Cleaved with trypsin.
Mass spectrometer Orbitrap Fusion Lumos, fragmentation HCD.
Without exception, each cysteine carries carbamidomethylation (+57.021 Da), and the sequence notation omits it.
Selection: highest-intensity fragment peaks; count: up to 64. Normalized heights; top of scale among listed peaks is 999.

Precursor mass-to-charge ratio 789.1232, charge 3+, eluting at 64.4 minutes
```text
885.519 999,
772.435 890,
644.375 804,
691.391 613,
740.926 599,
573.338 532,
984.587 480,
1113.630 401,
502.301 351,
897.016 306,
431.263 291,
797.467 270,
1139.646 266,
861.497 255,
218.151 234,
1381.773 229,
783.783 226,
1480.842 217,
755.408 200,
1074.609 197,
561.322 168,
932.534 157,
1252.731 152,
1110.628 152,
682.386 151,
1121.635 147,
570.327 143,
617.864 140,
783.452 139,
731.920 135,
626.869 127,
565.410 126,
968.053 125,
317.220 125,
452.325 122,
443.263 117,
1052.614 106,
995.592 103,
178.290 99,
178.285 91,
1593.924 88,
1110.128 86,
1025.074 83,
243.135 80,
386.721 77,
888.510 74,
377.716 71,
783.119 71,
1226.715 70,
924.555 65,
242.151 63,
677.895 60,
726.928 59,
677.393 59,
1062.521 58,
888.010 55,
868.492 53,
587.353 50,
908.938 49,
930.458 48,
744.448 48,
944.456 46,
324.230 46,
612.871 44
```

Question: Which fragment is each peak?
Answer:
| m/z | ion |
|---|---|
| 885.519 | y9+ |
| 772.435 | y8+ |
| 644.375 | y7+ |
| 691.391 | b14++ |
| 740.926 | b15++ |
| 573.338 | y6+ |
| 984.587 | y10+ |
| 1113.630 | y11+ |
| 502.301 | y5+ |
| 897.016 | b18++ |
| 431.263 | y4+ |
| 797.467 | b16++ |
| 1139.646 | b12+ |
| 861.497 | b17++ |
| 218.151 | y2+ |
| 1381.773 | b14+ |
| 783.783 | precursor-NH3+++ M+1 |
| 1480.842 | b15+ |
| 755.408 | y8-NH3+ |
| 1074.609 | b22++ |
| 561.322 | b12-H2O++ |
| 932.534 | b19++ |
| 1252.731 | b13+ |
| 1110.628 | y23-NH3++ |
| 682.386 | b14-H2O++ |
| 1121.635 | b12-H2O+ |
| 570.327 | b12++ |
| 617.864 | b13-H2O++ |
| 783.452 | precursor-NH3+++ |
| 731.920 | b15-H2O++ |
| 626.869 | b13++ |
| 565.410 | b5+ |
| 968.053 | b20++ |
| 317.220 | y3+ |
| 452.325 | b4+ |
| 443.263 | y9++ |
| 1052.614 | b11+ |
| 995.592 | b10+ |
| 1593.924 | b16+ |
| 1110.128 | b23++ |
| 1025.074 | b21++ |
| 243.135 | internal LE |
| 386.721 | y8++ |
| 888.510 | b18-NH3++ |
| 783.119 | precursor-H2O+++ |
| 1226.715 | y12+ |
| 924.555 | b9+ |
| 242.151 | internal IQ |
| 888.010 | b18-H2O++ |
| 868.492 | y9-NH3+ |
| 324.230 | internal PLI |

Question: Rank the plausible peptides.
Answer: KPLIISGTNAGSLEVIQAAANVAK (almost certain, 99%)